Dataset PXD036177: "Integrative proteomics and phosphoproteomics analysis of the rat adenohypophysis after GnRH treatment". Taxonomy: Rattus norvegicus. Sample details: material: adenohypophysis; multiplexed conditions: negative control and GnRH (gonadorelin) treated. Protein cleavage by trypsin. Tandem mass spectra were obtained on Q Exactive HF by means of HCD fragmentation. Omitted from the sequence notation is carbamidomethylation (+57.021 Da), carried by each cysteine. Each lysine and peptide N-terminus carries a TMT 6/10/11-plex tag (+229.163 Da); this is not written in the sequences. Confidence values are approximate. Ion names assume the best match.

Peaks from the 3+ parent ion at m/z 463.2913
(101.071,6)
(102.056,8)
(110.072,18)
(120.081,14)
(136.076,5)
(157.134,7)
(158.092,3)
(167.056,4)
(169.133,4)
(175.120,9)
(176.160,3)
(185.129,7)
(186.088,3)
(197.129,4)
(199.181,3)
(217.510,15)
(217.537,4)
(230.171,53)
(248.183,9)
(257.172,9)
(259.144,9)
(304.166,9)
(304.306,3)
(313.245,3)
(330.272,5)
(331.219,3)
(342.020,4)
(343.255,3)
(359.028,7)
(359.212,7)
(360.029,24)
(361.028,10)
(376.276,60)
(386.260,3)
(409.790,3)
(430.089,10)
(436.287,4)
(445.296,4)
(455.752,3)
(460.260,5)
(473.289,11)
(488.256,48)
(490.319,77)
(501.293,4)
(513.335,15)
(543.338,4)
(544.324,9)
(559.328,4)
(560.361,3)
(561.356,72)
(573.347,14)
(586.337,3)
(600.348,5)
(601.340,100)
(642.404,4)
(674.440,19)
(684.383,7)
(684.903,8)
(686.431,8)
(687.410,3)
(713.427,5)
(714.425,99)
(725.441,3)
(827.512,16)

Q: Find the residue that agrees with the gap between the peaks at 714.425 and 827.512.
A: The gap amounts to 113.087; the matching residue is leucine or isoleucine (L/I) at residue mass 113.084.

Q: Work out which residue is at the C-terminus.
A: The residue is lysine (K).

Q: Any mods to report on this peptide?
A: Nope.

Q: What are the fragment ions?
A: 601.340 -> b(3)+, 714.425 -> b(4)+, 490.319 -> y(2)+, 561.356 -> y(3)+, 376.276 -> y(1)+, 230.171 -> tag ion, 488.256 -> b(2)+, 674.440 -> y(4)+, 827.512 -> b(5)+, 573.347 -> a(3)+, 473.289 -> y(2)-NH3+, 102.056 -> E immonium, 686.431 -> a(4)+, 359.212 -> b(1)+, 157.134 -> internal LA-CO, 185.129 -> internal LA, 460.260 -> a(2)+, 186.088 -> internal AN, 331.219 -> a(1)+, 158.092 -> internal AN-CO

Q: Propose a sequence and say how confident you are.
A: EEILLANK, 99%

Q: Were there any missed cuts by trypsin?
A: It has none.